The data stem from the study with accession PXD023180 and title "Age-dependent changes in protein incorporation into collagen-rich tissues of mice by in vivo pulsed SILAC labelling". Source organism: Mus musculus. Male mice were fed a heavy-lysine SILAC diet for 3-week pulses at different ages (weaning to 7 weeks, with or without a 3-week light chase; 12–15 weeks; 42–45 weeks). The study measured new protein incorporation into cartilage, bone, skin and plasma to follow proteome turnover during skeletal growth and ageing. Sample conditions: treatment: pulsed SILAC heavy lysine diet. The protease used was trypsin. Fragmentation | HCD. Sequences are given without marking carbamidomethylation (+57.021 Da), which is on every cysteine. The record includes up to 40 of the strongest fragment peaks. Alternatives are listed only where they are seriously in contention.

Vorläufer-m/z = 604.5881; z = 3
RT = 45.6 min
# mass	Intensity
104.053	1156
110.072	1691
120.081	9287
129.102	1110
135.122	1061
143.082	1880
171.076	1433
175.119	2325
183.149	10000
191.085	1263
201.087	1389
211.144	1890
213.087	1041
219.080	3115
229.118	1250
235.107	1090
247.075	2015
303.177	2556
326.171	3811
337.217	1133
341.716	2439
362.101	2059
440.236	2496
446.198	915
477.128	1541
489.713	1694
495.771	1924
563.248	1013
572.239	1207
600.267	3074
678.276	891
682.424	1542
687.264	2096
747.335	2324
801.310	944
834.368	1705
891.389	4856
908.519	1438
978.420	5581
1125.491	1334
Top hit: PLDMDDFSGSFCHQR
Estimated probability: 99%
Modifications: only the fixed ones | Formula: C76H110N22O26S2 | Matched intensity: 81% | Cleavages seen: 13 of 14 | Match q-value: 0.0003 | From protein: Chitinase-like protein 3 (Chil3, O35744) | Neutral mass: 1810.742 Da | Order not fixed by the main ion series: P1-L2
Annotated peaks: 183.149: a2, 120.081: immonium F, 978.420: y8, 891.389: y7, 326.171: b3, 219.080: internal DM-CO, 600.267: y4, 303.177: y2, 440.236: y3, 175.119: y1, 747.335: y5, 687.264: b6, 362.101: internal DMD, 247.075: internal DM, 211.144: b2, 834.368: y6, 489.713: y8²⁺, 110.072: immonium H, 477.128: internal DMDD, 1125.491: y9, 229.118: internal LD, 572.239: b5, 104.053: immonium M, 235.107: internal FS, 563.248: y9²⁺, 801.310: y13²⁺, 446.198: y7²⁺, 678.276: y11²⁺